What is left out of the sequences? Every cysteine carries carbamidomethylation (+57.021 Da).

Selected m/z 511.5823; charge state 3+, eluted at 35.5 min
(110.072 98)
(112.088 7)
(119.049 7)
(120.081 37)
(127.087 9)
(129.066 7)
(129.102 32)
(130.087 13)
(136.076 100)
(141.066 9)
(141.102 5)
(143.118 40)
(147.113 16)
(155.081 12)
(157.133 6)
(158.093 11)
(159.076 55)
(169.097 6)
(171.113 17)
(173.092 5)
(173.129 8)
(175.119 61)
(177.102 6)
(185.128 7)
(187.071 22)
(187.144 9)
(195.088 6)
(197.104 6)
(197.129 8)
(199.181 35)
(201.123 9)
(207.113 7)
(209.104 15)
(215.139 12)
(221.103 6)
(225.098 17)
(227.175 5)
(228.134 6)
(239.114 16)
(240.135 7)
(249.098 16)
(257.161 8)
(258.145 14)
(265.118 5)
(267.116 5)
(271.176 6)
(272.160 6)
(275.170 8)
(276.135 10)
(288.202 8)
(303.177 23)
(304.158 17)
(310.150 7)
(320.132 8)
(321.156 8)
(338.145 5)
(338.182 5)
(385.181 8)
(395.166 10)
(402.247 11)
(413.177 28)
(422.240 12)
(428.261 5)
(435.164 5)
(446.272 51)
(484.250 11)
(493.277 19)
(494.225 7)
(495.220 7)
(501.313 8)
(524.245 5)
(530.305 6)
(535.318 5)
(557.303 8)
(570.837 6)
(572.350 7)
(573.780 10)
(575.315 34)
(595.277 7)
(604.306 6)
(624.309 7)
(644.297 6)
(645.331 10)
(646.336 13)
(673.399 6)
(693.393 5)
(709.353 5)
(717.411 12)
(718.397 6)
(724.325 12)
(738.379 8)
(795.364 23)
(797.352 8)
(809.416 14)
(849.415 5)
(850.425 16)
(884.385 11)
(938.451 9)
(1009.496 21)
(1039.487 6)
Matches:
1) DAVTHAEAYEGTLR [confident]
Molecular formula: C65H101N19O24 | Calculated mass: 1531.7267 Da | Mass error: -1.1 ppm | Intensity explained: 55% | Cleavages seen: 12 of 13 | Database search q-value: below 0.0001 | Protein: GTP cyclohydrolase I (MXAN_2955, Q1D858) | Protein positions: 155-168 | Protein's organism: Myxococcus xanthus | Order taken from the database: G11-T12
Fragment matches: 136.076 is imm. Y | 110.072 is imm. H | 175.119 is y1 | 159.076 is a2 | 446.272 is y4 | 143.118 is internal AV-CO | 575.315 is y5 | 795.364 is b8 | 187.071 is b2 | 1009.496 is y9 | 171.113 is internal AV | 239.114 is internal TH | 209.104 is internal HA | 258.145 is a3 | 809.416 is y7 | 215.139 is internal TL | 724.325 is b7 | 158.093 is y1-NH3 | 573.780 is y10^2 | 938.451 is y8 | 201.123 is internal VT | 187.144 is internal TL-CO | 288.202 is y2 | 197.129 is internal TL-H2O | 557.303 is y5-H2O | 173.129 is internal VT-CO | 738.379 is y6 | 595.277 is b6 | 310.150 is internal THA | 624.309 is y11^2 | 112.088 is imm. R-NH3 | 271.176 is y2-NH3 | 272.160 is internal AVT | 221.103 is internal TH-H2O | 338.145 is internal HAE | 709.353 is y13^2 | 338.182 is internal VTH | 428.261 is y4-H2O | 524.245 is b5

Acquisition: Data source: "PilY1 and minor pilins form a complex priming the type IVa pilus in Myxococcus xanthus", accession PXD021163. Source species: Myxococcus xanthus DK 1622. Sample details: strain: DK1622 derivative. The digest was prepared with trypsin. Mass spectrometer used: Q Exactive.